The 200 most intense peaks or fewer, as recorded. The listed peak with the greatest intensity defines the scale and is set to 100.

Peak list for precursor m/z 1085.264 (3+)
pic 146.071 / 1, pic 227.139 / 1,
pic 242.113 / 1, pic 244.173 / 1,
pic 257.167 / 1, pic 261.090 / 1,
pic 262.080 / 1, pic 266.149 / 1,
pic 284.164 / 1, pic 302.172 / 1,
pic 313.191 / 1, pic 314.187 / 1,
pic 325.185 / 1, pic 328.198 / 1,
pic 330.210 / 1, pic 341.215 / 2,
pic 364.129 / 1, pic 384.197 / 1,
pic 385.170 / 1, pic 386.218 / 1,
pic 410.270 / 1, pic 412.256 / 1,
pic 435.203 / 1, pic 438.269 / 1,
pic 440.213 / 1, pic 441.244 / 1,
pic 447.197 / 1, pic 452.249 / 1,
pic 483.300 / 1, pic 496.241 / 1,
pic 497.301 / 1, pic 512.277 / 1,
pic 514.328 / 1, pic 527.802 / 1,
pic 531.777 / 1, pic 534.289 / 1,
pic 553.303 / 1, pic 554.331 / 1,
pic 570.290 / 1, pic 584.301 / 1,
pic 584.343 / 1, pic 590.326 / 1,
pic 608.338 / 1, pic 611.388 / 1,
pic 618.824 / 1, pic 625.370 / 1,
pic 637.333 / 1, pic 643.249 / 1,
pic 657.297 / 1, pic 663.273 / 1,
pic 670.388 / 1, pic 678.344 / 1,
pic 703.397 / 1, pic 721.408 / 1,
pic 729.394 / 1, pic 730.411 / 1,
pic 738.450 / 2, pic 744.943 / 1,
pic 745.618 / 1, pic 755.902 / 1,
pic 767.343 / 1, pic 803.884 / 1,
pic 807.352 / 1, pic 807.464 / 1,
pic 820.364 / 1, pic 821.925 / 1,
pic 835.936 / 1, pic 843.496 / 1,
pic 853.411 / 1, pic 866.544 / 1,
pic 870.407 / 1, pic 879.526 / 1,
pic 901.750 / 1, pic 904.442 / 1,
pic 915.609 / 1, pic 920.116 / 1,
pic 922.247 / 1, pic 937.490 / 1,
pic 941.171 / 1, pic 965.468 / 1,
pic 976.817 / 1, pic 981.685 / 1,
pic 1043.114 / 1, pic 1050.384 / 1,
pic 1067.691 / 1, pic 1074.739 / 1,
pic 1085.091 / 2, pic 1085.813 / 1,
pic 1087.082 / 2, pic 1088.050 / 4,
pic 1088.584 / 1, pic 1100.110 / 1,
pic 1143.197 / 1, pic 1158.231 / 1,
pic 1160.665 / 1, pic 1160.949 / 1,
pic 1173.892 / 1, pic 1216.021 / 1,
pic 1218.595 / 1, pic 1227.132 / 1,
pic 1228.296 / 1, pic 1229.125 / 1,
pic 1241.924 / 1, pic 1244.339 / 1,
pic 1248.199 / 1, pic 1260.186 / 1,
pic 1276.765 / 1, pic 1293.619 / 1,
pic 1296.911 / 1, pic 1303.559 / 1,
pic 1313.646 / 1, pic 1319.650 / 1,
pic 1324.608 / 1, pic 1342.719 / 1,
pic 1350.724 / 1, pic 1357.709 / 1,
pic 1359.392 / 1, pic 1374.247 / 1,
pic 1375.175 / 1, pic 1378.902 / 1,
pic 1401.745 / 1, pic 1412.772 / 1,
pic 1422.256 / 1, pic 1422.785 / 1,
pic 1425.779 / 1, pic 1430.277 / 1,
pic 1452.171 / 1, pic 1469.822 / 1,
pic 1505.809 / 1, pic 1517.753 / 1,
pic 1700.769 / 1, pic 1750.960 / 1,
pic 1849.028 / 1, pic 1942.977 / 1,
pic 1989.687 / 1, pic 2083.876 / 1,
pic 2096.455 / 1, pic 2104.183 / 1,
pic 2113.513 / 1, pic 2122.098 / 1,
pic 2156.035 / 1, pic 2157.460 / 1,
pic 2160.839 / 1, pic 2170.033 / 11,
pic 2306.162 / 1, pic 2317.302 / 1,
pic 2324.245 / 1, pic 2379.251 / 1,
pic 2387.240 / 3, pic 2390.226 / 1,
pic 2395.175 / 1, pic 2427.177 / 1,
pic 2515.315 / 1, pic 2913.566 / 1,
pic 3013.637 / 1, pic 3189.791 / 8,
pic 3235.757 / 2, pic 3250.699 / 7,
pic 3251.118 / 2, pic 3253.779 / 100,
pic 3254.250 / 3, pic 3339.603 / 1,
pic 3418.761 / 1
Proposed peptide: IQAQLALKPGLIGNANM[+15.9949]VGLANLHAM[+15.9949]GIAPPK (0.60); another sequence or form (0.40)
Fragment matches:
  227.139 y2-NH3
  313.191 b3
  341.215 y3
  412.256 y4
  441.244 b4
  554.331 b5
  608.338 b6-NH3
  625.370 b6
  729.394 y7
  738.450 b7
  744.943 b15++
  866.544 b8
  937.490 y9
  1350.724 y27++
  1412.772 b28-H2O++
  1505.809 b30++
  1849.028 b18
  2317.302 b23
  2324.245 y24-CH4SO
  2913.566 b29
  3253.779 precursor

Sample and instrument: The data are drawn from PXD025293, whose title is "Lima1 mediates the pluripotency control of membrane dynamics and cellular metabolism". Taxonomy: Mus musculus. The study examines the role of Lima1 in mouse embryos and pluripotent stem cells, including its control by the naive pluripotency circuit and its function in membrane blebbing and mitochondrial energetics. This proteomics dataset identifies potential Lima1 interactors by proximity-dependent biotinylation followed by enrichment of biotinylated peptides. Recorded for this sample: treatment: proximity-dependent biotinylation of Lima1 interactors; extract: anti-biotin antibody enrichment of biotinylated peptides. Protease for the digest: trypsin. These spectra were measured on timsTOF Pro. These are deconvoluted peaks, so an ion of higher charge, the precursor included, can appear at its 1+ m/z.